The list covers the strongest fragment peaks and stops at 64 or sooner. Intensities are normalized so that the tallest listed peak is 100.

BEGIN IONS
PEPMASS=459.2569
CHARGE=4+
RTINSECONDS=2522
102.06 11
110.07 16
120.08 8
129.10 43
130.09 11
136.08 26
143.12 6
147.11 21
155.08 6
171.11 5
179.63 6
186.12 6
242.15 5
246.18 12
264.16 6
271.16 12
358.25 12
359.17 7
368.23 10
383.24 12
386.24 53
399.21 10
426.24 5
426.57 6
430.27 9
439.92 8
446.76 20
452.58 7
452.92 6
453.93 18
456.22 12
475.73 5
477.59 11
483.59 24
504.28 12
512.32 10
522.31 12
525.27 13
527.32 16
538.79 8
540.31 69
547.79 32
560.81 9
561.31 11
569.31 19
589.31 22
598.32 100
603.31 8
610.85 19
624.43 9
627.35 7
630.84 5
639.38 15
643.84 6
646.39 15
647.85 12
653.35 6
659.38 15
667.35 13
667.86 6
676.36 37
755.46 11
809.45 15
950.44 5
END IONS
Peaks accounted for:
- 110.07: immonium H
- 129.10: y1-H2O
- 130.09: y1-NH3
- 147.11: y1
- 155.08: internal PG
- 186.12: b2
- 242.15: b5^2
- 246.18: y2
- 358.25: a4
- 368.23: b4-H2O
- 383.24: y3
- 386.24: b4
- 399.21: y10^3
- 446.76: y7^2
- 483.59: y13^3
- 504.28: y8^2
- 512.32: a6
- 522.31: b6-H2O
- 538.79: y9-H2O^2
- 540.31: b6
- 547.79: y9^2
- 569.31: y16^3
- 589.31: y10-H2O^2
- 598.32: y10^2
- 624.43: y5
- 639.38: b7
- 647.85: y11^2
- 667.35: y12-H2O^2
- 676.36: y12^2
- 755.46: y6
- 809.45: b9-H2O
Peptide: KGSIPGVTSDHMKLHVK (high, 99%)
Modifications: none
Chemical formula: C80H136N24O23S
Precursor mass error: +2.9 ppm
Intensity explained: 67%
Backbone bonds with an ion: 14 of 16
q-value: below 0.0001

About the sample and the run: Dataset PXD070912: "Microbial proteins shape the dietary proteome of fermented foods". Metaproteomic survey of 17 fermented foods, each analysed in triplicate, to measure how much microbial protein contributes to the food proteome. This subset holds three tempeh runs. Recorded for this sample: material: tempeh; extract: SDS lysate, S-Trap tryptic peptides. Protease used: trypsin. Note that the data were acquired on Orbitrap Exploris 480 with HCD fragmentation.